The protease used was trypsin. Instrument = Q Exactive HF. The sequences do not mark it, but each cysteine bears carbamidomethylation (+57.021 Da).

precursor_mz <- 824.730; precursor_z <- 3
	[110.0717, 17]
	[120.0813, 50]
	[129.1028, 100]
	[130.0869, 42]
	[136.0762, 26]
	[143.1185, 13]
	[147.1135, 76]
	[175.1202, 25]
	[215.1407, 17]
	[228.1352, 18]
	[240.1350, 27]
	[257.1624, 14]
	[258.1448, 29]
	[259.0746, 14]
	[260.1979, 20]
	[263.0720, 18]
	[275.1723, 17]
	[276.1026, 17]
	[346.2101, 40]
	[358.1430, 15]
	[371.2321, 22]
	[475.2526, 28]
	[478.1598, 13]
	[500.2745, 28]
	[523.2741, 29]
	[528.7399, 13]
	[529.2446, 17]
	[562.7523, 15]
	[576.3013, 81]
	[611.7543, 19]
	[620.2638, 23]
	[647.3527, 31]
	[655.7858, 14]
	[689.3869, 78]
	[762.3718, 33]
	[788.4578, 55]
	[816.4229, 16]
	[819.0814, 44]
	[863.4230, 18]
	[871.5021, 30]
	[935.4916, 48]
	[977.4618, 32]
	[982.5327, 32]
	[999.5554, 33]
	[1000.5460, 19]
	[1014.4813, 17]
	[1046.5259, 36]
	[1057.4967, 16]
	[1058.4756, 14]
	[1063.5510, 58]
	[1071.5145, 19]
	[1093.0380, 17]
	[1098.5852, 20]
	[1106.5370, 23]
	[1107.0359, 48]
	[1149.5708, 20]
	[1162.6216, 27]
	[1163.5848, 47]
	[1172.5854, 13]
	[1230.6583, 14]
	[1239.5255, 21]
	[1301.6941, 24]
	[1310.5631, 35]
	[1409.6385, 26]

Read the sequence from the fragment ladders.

The precursor has m/z 824.730 and charge 3+, which gives a neutral mass of 2471.168 Da.

In the y series, reading runs from the C-terminus and begins at water plus a proton (19.018):
y1 147.1135: +128.0957 = K
y2 275.1723: +128.0588 = Q
y3 346.2101: +71.0378 = A
y4 475.2526: +129.0425 = E
y5 576.3013: +101.0487 = T
y6 689.3869: +113.0856 = L/I
y7 788.4578: +99.0709 = V
y8 935.4916: +147.0338 = M(+15.99)
y9 1063.5510: +128.0594 = Q
y10 1162.6216: +99.0706 = V
Subtract the last y ion from the whole peptide (MH+): 1309.55 = an unassigned stretch

Start at 1.007 (a proton) and follow the b series from the N-terminus:
b2 258.1448: +257.1375 = a gap that could be E + K, or R + T
b3 371.2321: +113.0873 = L/I
b4 500.2745: +129.0424 = E
b6 762.3718: +262.0973 = a gap that could be D + F, or M + M
b7 863.4230: +101.0512 = T
b8 977.4618: +114.0388 = N
b10 1239.5255: +262.0637 = a gap that could be D + M(+15.99), or M + M
b11 1310.5631: +71.0376 = A
b12 1409.6385: +99.0754 = V

These singly charged ions give only part of the sequence: (257.1375 Da)LE(262.0973 Da)TN(262.0637 Da)AVQM(ox)VLTEAQK. L stands for leucine or isoleucine, which have the same mass.

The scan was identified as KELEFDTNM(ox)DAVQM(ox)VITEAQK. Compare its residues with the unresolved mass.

Gap 257.1375 -> KE (257.138)
Gap 262.0973 -> FD (262.095)
Gap 262.0637 -> M(ox)D (262.062)
Its calculated mass is 2471.156 Da, and the precursor gives 2471.168.

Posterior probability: 0.99
Ions assigned:
* 147.11 = y1
* 275.17 = y2
* 346.21 = y3
* 475.25 = y4
* 576.30 = y5
* 689.39 = y6
* 788.46 = y7
* 935.49 = y8
* 1063.55 = y9
* 1162.62 = y10
* 258.14 = b2
* 371.23 = b3
* 500.27 = b4
* 762.37 = b6
* 863.42 = b7
* 977.46 = b8
* 562.75 = b9^2+
* 1239.53 = b10
* 620.26 = b10^2+
* 1310.56 = b11
* 655.79 = b11^2+
* 1409.64 = b12
* 129.10 = y1-18
* 130.09 = y1-17
* 257.16 = y2-18
* 999.56 = y9-64
* 1046.53 = y9-17
* 523.27 = y9-18^2+
* 240.14 = b2-18
* 611.75 = b10-17^2+
* 215.14 = internal IT
* 228.14 = internal VQ
* 263.07 = internal M(ox)D
* 276.10 = internal QM(ox)
* 478.16 = internal DTNM(ox)
* 120.08 = immonium F